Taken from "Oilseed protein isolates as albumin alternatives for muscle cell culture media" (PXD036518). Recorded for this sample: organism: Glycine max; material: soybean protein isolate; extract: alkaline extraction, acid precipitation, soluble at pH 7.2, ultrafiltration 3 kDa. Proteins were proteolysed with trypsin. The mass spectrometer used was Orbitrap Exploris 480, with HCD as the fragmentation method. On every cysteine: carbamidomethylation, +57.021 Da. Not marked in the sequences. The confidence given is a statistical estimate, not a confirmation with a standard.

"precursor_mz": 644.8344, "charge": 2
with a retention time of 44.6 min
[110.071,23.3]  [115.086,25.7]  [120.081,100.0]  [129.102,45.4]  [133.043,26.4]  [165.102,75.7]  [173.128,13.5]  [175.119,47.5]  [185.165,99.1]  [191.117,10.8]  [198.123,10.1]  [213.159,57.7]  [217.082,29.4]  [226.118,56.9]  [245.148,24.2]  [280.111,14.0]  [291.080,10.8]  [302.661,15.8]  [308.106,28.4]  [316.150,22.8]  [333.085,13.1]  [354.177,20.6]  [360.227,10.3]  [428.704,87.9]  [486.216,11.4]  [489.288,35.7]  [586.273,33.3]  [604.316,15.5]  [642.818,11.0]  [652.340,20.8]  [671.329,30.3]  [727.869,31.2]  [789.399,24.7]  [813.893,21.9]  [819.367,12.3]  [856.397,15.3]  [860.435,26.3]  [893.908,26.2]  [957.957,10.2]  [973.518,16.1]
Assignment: SEVLAHSYNLR (prob. 99%)
Modified residues: none
Formula: C56H89N17O18
Calculated mass: 1287.6571 Da
Precursor error: -2.3 ppm
Bonds covered: 6 of 10
Protein match: Glycinin G4 (GY4, P02858)
Species: Glycine max
Termini: one end was not made by the enzyme
Residues the ladder does not order: S1-E2, S7-L10
Fragment annotation: immonium H (110.071), y1 (175.119), b2 (217.082), b3 (316.150), y5 (652.340), y6 (789.399), y7 (860.435), y8 (973.518)